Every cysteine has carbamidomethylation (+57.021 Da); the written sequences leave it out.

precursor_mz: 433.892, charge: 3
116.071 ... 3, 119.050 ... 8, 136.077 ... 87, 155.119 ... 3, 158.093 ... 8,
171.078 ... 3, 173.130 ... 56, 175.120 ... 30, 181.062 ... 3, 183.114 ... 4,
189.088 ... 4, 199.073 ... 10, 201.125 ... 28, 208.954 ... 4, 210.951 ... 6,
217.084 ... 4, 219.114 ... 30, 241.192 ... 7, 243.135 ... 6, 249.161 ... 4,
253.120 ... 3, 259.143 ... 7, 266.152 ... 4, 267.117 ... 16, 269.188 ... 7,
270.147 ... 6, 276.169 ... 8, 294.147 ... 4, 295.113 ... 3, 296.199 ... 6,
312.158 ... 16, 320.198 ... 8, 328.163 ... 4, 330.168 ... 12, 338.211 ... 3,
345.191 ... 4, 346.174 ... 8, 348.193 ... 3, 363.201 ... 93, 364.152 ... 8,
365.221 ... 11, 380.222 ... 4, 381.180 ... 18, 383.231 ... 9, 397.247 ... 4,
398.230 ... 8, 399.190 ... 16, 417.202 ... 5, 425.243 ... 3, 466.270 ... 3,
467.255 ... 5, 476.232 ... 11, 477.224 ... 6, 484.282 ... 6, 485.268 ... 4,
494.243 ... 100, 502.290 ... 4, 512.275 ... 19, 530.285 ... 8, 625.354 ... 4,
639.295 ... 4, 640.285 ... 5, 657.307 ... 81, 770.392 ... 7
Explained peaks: {"175.120": "y1 +R", "276.169": "y2 +T", "363.201": "y3 +S", "494.243": "y4 +M", "657.307": "y5 +Y", "770.392": "y6 +I", "201.125": "b2 +SL", "330.168": "b3 +E", "417.202": "b4 +S", "530.285": "b5 +L", "158.093": "y1-NH3", "259.143": "y2-NH3", "345.191": "y3-H2O", "346.174": "y3-NH3", "476.232": "y4-H2O", "639.295": "y5-H2O", "640.285": "y5-NH3", "183.114": "b2-H2O", "312.158": "b3-H2O", "399.190": "b4-H2O", "512.275": "b5-H2O", "625.354": "b6-H2O", "173.130": "a2", "502.290": "a5", "171.078": "int ST-H2O", "189.088": "int ST", "199.073": "int ES-H2O", "217.084": "int ES", "243.135": "int LE", "267.117": "int YM-CO", "295.113": "int YM", "136.077": "immonium Y"}
Plausible peptides:
1. SLESLIYMSTR | 0.99
Protein: Sciellin (SCEL, O95171)
Taxon: Homo sapiens

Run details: Sample: Homo sapiens. Protease: trypsin. Fragmentation by HCD.